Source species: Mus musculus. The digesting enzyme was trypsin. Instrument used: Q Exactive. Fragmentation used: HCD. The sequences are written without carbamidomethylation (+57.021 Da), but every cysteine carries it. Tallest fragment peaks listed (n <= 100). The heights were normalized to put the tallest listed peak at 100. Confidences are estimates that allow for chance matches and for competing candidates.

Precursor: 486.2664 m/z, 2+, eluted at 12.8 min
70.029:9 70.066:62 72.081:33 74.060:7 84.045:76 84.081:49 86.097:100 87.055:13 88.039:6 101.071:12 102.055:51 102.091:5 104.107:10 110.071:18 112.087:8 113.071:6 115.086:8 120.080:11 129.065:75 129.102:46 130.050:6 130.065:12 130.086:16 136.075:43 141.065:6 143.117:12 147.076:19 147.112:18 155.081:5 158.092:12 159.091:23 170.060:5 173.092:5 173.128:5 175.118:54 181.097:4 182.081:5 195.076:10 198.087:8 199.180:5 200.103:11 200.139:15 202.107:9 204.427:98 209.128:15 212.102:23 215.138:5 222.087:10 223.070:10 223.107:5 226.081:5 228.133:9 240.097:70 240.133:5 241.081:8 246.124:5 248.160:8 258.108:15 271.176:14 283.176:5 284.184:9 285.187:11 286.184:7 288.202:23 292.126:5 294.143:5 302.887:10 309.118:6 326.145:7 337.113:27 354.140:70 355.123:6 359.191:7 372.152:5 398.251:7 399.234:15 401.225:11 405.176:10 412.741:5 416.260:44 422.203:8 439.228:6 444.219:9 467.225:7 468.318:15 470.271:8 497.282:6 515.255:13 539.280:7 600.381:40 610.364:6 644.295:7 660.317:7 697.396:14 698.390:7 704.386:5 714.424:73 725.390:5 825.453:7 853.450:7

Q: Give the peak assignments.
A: {"175.118": "y1 +R", "288.202": "y2 +L", "416.260": "y3 +Q", "600.381": "y5 +LA", "714.424": "y6 +N", "258.108": "b2 +EQ", "372.152": "b3 +N", "158.092": "y1-NH3", "271.176": "y2-NH3", "398.251": "y3-H2O", "399.234": "y3-NH3", "470.271": "y4-NH3", "697.396": "y6-NH3", "825.453": "y7-NH3", "240.097": "b2-H2O", "241.081": "b2-NH3", "354.140": "b3-H2O", "355.123": "b3-NH3", "467.225": "b4-H2O", "102.055": "a1", "84.045": "imm E-H2O", "86.097": "imm L/I", "87.055": "imm N", "101.071": "imm Q", "112.087": "imm R-NH3"}

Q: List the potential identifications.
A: EQNLAQLR (98%)
Apparently also in the isolation window: SRAEAESWYQTK [z=3] - y1 147.112, y2 248.160, b4 444.219, b5 515.255, y4 539.280, b6 644.295